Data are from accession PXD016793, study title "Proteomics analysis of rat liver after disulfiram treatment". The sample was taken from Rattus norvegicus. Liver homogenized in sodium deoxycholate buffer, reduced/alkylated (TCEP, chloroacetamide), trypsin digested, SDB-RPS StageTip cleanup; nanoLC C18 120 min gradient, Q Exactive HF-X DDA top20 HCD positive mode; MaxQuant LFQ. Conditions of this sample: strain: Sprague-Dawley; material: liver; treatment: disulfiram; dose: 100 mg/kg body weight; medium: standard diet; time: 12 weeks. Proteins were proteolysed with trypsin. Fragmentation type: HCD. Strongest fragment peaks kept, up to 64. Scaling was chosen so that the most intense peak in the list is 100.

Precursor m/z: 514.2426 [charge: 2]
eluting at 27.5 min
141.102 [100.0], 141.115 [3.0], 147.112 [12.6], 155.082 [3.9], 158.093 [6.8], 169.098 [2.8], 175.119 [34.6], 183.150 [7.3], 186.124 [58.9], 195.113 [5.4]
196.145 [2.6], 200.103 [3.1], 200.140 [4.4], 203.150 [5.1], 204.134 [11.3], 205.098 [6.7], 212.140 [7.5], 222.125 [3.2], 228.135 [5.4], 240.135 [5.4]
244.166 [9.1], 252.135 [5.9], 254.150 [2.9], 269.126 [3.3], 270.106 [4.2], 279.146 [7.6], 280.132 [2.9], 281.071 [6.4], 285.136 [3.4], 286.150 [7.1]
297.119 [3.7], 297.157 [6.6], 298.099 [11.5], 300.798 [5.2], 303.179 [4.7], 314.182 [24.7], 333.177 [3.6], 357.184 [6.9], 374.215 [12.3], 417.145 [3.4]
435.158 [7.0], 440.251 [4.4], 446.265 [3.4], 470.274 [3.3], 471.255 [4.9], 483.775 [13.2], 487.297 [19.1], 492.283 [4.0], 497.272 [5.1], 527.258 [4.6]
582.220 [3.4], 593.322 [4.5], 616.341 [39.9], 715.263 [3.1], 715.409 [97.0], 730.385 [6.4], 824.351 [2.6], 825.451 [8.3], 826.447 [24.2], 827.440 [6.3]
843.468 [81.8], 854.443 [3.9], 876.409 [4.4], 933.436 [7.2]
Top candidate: C[+57.0215]HHFLEGK - very likely, 85%
Modifications: carbamidomethylation on C1
Formula: C45H66N14O12S
Theoretical neutral mass: 1026.4705 Da
Error: +0.1 ppm
Cleavages seen: 6 of 7
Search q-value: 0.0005
Protein: Protein disulfide-isomerase (P4hb, P04785)
Protein's organism: Rattus norvegicus
Termini: one end was not made by the enzyme
Annotation: [(147.112, "y1"), (186.124, "y2-18"), (204.134, "y2"), (270.106, "a2"), (298.099, "b2"), (333.177, "y3"), (357.184, "y6-17^2"), (417.145, "b3-18"), (435.158, "b3"), (446.265, "y4"), (582.220, "b4"), (593.322, "y5"), (730.385, "y6"), (824.351, "b6")]